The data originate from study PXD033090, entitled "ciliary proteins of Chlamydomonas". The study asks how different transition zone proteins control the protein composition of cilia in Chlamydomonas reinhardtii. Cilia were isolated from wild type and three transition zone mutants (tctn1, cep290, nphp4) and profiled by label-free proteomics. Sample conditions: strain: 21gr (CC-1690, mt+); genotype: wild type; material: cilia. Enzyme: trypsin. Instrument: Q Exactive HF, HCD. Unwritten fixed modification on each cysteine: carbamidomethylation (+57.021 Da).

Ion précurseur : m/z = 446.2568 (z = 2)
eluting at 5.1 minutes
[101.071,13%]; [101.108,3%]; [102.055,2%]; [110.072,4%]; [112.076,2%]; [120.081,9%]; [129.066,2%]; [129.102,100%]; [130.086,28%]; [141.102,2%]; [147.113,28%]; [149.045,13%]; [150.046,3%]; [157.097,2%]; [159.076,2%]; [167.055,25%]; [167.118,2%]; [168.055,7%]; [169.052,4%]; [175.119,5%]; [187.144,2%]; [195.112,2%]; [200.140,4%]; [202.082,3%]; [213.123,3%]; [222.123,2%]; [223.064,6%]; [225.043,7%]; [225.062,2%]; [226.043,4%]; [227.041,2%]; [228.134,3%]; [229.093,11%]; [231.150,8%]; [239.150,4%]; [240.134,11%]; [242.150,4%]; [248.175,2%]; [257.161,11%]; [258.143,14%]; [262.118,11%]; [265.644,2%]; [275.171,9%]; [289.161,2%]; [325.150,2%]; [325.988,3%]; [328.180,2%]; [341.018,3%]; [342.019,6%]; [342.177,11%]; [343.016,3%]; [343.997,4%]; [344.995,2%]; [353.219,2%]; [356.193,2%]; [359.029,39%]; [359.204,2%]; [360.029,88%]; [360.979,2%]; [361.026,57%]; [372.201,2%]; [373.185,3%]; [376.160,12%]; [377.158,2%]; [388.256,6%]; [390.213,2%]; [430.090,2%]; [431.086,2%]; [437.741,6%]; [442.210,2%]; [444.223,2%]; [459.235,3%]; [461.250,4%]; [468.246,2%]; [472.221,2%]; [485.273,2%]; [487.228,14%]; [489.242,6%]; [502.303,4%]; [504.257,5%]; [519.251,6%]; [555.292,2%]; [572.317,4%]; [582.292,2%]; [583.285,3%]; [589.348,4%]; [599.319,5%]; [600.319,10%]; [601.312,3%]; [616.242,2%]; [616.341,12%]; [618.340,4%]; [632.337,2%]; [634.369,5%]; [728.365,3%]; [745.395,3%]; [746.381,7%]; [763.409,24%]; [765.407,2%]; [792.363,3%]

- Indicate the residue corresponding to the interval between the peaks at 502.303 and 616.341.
  The difference is 114.038, which corresponds to asparagine (N), residue mass 114.043.

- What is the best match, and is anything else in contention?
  {"KFNNLQK": 0.99}

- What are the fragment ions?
  - y1, 147.113
- y2, 275.171
- y3, 388.256
- y4, 502.303
- y5, 616.341
- y6, 763.409
- b3, 390.213
- b4, 504.257
- b6, 745.395
- y1-H2O, 129.102
- y1-NH3, 130.086
- y2-H2O, 257.161
- y2-NH3, 258.143
- y4-NH3, 485.273
- y6-NH3, 746.381
- b3-H2O, 372.201
- b3-NH3, 373.185
- b4-NH3, 487.228
- b5-NH3, 600.319
- b6-NH3, 728.365
- a1, 101.108
- a2, 248.175
- precursor-NH3++, 437.741
- int NNL, 342.177
- int NLQ, 356.193
- int FNN, 376.160
- int FNNL, 489.242
- immonium Q, 101.071
- immonium F, 120.081

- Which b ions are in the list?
  b3, b4 and b6.